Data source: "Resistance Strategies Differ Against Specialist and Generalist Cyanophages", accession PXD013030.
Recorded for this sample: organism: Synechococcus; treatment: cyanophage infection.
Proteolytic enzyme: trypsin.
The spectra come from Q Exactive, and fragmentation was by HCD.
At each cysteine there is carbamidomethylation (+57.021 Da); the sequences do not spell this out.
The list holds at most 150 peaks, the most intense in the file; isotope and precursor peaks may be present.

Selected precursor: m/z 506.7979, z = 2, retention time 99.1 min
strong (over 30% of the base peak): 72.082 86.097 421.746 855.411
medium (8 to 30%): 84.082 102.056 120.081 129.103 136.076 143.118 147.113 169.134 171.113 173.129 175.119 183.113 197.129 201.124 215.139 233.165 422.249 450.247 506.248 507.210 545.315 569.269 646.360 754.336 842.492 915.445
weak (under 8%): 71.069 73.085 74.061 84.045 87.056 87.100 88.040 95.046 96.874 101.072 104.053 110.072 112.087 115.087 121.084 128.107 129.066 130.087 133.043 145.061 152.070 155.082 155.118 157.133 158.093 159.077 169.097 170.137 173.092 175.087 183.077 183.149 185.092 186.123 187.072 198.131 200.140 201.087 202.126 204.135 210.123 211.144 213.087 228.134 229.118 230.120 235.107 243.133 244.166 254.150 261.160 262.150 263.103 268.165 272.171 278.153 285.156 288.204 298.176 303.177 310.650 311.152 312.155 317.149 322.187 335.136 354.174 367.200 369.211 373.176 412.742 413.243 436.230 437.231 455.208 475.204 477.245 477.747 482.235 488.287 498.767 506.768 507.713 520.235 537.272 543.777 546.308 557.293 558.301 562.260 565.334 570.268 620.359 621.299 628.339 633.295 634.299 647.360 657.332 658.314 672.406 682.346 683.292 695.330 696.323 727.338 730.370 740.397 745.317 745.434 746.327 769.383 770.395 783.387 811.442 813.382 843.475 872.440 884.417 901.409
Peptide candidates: {"AVPVTPAVMK": "confident"}
Formula: C46H81N11O12S
Monoisotopic mass: 1011.5787 Da
Mass error: +2.5 ppm
Bonds covered: 7 of 9
Measured neutral mass: 1011.581 Da
Residues whose order the peaks leave open: A1-V2, A7-V8
Assignments:
* 147.11 = y1
* 278.15 = y2
* 545.32 = y5
* 646.36 = y6
* 745.43 = y7
* 842.49 = y8
* 421.75 = y8++
* 171.11 = b2
* 268.17 = b3
* 565.33 = b6
* 129.10 = y1-H2O
* 130.09 = y1-NH3
* 628.34 = y6-H2O
* 412.74 = y8-H2O++
* 143.12 = a2
* 298.18 = PVT internal
* 369.21 = VTPA internal
* 72.08 = immonium V
* 74.06 = immonium T
* 84.08 = immonium K-NH3
* 104.05 = immonium M
* 73.09 = immonium V iso1
* 413.24 = y8-H2O++ iso1
* 422.25 = y8++ iso1
* 647.36 = y6 iso1